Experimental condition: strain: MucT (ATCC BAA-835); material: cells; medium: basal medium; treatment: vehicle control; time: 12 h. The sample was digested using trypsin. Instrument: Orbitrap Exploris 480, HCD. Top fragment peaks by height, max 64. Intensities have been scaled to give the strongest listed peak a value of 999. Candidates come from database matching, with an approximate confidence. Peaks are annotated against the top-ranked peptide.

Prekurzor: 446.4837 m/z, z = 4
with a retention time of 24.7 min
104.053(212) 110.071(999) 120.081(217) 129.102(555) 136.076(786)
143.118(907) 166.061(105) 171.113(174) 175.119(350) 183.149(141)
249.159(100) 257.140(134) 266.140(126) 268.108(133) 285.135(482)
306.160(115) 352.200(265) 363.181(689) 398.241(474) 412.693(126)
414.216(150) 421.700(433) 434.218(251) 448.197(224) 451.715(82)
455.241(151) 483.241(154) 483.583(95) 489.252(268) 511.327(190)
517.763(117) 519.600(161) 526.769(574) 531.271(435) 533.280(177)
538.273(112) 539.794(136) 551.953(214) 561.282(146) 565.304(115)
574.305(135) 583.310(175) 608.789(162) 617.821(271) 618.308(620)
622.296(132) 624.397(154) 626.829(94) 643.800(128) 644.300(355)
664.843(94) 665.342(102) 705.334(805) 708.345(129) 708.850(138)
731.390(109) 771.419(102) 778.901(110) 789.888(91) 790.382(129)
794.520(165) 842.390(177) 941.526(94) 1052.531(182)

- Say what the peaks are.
  y1 175.119 | y2 306.160 | y3 363.181 | y4 434.218 | y5 531.271 | y5++ 266.140 | y7 705.334 | y8 842.390 | y8++ 421.700 | y10 1052.531 | y10++ 526.769 | y12++ 664.843 | y13+++ 489.252 | y14+++ 538.273 | b2 171.113 | b4 455.241 | b5 618.308 | b6 731.390 | b8 941.526 | b9++ 539.794 | b10++ 583.310 | b11++ 626.829 | y8-H2O++ 412.693 | y10-H2O++ 517.763 | b10-H2O++ 574.305 | b11-H2O++ 617.821 | a2 143.118 | int. FH-CO 257.140 | int. FH 285.135 | int. HYI 414.216 | int. FHY 448.197 | int. FHYI 561.282 | immonium M 104.053 | immonium H 110.071 | immonium F 120.081 | immonium Y 136.076 | y12++ 13C 665.342

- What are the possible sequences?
  AVFHYIPLHSSPAGMR [firm, 99%]